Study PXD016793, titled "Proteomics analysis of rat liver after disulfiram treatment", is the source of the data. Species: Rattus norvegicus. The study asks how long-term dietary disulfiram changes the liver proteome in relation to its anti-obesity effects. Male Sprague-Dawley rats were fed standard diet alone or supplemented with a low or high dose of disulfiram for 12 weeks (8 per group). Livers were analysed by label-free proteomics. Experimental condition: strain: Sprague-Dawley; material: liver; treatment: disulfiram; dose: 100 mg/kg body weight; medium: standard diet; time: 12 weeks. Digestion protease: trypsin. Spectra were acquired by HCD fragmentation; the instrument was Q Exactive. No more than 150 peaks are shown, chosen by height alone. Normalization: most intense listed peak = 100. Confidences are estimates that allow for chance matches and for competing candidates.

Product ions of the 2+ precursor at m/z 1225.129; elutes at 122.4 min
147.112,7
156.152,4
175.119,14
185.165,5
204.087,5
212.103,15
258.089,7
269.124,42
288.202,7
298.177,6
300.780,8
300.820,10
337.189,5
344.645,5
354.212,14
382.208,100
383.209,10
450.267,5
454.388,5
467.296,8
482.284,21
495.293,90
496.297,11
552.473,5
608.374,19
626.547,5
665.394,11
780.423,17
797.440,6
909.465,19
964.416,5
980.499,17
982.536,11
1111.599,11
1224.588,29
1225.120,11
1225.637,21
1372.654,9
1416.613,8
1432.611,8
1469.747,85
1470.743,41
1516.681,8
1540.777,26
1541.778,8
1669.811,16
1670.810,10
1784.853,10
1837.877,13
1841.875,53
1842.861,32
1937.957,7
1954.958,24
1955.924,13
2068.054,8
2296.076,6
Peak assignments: 175.119 y1 +R, 288.202 y2 +I, 482.284 y4 +GH, 982.536 y9, 1111.599 y10 +E, 1469.747 y13 +PNF, 1540.777 y14 +A, 1669.811 y15 +E, 1784.853 y16 +D, 1841.875 y17 +G, 1954.958 y18 +L, 2068.054 y19 +L, 212.103 b2 +(cam)-PG, 269.124 b3 +G, 382.208 b4 +L, 495.293 b5 +L, 608.374 b6 +L, 665.394 b7 +G, 780.423 b8 +D, 909.465 b9 +E, 980.499 b10 +A, 1937.957 y18-NH3, 1837.877 b18-NH3, 354.212 a4, 467.296 a5, 1225.120 precursor++, 383.209 b4 M+1, 496.297 b5 M+1, 1470.743 y13 M+1, 1541.778 y14 M+1, 1670.810 y15 M+1
Rank 1: (cam)-PGGLLLGDEAPNFEANTTIGHIR
Match probability: 75%
Lower-ranked matches: n/a